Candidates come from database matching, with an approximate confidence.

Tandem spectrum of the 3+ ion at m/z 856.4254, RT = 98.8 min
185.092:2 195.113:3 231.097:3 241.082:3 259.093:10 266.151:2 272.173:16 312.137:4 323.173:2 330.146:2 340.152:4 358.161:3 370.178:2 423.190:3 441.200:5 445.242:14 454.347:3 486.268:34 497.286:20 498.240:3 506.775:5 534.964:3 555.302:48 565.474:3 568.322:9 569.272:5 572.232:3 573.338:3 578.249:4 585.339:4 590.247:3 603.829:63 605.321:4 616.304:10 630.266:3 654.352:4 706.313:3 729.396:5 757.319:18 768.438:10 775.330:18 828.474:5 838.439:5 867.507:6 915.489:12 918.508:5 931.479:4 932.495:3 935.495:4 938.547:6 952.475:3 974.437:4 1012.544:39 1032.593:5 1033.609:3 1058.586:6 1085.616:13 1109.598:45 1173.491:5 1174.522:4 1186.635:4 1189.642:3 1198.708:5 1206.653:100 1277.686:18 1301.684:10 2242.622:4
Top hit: EEVTMNAPMTSVAPPPSVLSQEPR
How sure: firm
Could also be: none close
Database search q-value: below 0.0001 | Species: Mus musculus | Neutral mass: 2566.254 Da
Labelled peaks:
- 1206.653: y11
- 603.829: y11^2
- 555.302: y10^2
- 1109.598: y10
- 1012.544: y9
- 757.319: b7-18
- 775.330: b7
- 1277.686: y12
- 272.173: y2
- 915.489: y8
- 259.093: b2
- 616.304: y5
- 441.200: b4-18
- 1173.491: b11-18
- 729.396: y6
- 506.775: y9^2
- 340.152: b3-18
- 312.137: internal PMT-18
- 195.113: internal PP
- 241.082: b2-18
- 932.495: y18^2
- 590.247: b5
- 358.161: b3
- 231.097: a2
- 330.146: internal PMT
- 266.151: internal APP
- 185.092: internal PS

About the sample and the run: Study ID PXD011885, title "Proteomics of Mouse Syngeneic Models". Species: Mus musculus. Recorded for this sample: strain: A20; tumor type: B cell lymphoma; extract: membrane-enriched fraction. Enzymatic digestion was performed using trypsin. MS2 spectra: HCD, acquired on Q Exactive.